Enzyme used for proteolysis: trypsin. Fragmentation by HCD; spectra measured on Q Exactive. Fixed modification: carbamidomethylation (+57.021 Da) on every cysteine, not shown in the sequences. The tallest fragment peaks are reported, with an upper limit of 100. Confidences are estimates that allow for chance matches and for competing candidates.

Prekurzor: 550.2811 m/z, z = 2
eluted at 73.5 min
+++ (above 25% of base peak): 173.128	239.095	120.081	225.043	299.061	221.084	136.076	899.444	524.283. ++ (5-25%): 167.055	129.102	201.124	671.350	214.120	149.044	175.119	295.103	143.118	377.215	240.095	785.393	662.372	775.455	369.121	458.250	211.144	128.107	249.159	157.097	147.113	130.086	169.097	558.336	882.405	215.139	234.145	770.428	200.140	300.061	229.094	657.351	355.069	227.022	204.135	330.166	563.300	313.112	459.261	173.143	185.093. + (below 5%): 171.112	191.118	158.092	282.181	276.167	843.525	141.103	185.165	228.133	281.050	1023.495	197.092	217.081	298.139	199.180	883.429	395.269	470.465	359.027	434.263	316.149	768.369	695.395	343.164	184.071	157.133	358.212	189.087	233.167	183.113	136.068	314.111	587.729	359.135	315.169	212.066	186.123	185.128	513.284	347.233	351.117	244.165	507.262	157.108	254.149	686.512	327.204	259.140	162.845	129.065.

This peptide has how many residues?
Number of residues: 9.

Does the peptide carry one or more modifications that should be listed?
No, none.

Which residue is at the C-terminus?
Arginine (R).

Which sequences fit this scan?
#1 SLNNFFTTR	almost certain

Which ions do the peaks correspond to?
y1 175.119
y2 276.167
y3 377.215
y4 524.283
y5 671.350
y6 785.393
y7 899.444
b2 201.124
b3 315.169
y1-H2O 157.108
y1-NH3 158.092
y2-NH3 259.140
y4-NH3 507.262
y6-NH3 768.369
y7-NH3 882.405
b2-H2O 183.113
b3-NH3 298.139
a2 173.128
immonium F 120.081

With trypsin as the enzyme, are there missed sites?
Zero missed sites.

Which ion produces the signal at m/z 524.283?
m/z 524.283 is identified as y4, representing the last 4 residues (FTTR), charge 1+.

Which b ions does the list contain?
b2 and b3.